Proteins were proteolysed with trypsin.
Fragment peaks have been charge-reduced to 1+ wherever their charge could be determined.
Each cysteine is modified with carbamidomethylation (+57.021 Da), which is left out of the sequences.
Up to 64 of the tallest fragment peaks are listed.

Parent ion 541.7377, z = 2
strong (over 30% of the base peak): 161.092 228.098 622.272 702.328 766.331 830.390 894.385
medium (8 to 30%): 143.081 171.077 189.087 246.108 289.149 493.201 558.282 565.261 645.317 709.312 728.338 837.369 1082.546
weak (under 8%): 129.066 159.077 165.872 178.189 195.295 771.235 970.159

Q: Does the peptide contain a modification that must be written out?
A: Yes - oxidation on M9.

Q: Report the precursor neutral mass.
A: M = (m/z − 1.00728) × 2 = 1081.461 Da.

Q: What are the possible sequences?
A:
- STGAGSGGM[Oxidation]WR | confident, 99%

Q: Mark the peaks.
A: y4 = 565.261, y5 = 622.272, y6 = 709.312, y7 = 766.331, y8 = 837.369, y9 = 894.385, b2 = 189.087, b3 = 246.108, y5-CH4SO = 558.282, y7-CH4SO = 702.328, y9-CH4SO = 830.390, b2-H2O = 171.077, b3-H2O = 228.098, a2 = 161.092, int. GA = 129.066, int. TG = 159.077

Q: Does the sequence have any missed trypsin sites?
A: Missed sites: 0.

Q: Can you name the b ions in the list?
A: b2 and b3.

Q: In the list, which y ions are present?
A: y4, y5, y6, y7, y8 and y9.

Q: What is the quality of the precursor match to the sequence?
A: m/z (calc) = 541.7378; error = -0.2 ppm.